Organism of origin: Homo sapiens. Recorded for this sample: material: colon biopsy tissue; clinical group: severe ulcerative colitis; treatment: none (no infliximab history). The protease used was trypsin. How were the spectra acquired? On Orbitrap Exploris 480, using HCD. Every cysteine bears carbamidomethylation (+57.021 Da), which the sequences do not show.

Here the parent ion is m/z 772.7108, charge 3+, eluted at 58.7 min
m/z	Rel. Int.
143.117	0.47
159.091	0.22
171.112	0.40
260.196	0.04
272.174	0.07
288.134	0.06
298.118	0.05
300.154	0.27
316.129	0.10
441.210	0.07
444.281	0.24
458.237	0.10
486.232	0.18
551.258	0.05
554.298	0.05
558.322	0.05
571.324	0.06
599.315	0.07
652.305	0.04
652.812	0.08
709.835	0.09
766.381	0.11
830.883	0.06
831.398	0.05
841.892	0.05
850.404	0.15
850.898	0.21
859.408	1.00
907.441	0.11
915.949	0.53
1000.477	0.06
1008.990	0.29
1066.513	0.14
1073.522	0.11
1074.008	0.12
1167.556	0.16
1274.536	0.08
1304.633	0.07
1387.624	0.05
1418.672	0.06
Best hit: GLEWIGEINHSGSTNYNPSLK - very strong, 99%
PTMs: none
Calculated mass: 2315.1182 Da
Precursor mass error: -3.3 ppm
Intensity explained: 83%
Cleavages seen: 11 of 20
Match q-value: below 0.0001
Species: Homo sapiens
Order taken from the database: G1-L2, G6-E7, S11-Y16, P18-S19, L20-K21
Fragment assignments: y16++ = 859.408; y17++ = 915.949; a2 = 143.117; b2 = 171.112; y18++ = 1008.990; b3 = 300.154; y4 = 444.281; imm(W) = 159.091; y16-NH3++ = 850.898; b4 = 486.232; y11 = 1167.556; y16-H2O++ = 850.404; y17-NH3++ = 907.441; y14++ = 766.381; int(EW) = 316.129; a4 = 458.237; y13++ = 709.835; y12++ = 652.812; b5 = 599.315; y13 = 1418.672; a5 = 571.324; y18-NH3++ = 1000.477; int(EW-CO) = 288.134; int(EW-H2O) = 298.118; y5 = 558.322; y2 = 260.196